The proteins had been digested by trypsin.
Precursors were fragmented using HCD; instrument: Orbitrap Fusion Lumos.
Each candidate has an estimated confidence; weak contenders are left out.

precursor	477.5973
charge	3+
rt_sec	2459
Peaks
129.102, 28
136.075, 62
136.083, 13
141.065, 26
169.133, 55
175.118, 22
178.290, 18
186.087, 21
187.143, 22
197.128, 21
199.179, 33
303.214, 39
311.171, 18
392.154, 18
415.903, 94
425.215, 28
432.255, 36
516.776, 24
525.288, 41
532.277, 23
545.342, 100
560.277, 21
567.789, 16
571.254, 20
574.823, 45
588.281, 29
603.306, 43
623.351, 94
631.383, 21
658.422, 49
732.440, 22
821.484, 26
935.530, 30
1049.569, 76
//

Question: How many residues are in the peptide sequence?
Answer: 13 residues long.

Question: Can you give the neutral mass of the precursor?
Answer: The calculation (m/z − 1.00728) × 3 returns 1429.770 Da.

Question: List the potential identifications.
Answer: GGAPVNNYIIEKR, very high

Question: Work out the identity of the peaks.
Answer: y1+ at 175.118; y2+ at 303.214; y3+ at 432.255; y4+ at 545.342; y5+ at 658.422; y6+ at 821.484; y7+ at 935.530; y8+ at 1049.569; y8++ at 525.288; y9++ at 574.823; y10++ at 623.351; y10+++ at 415.903; b3+ at 186.087; y8-NH3++ at 516.776; int. PV-CO at 169.133; int. PV at 197.128; int. PVN at 311.171; int. NNY at 392.154; int. PVNN at 425.215; imm Y at 136.075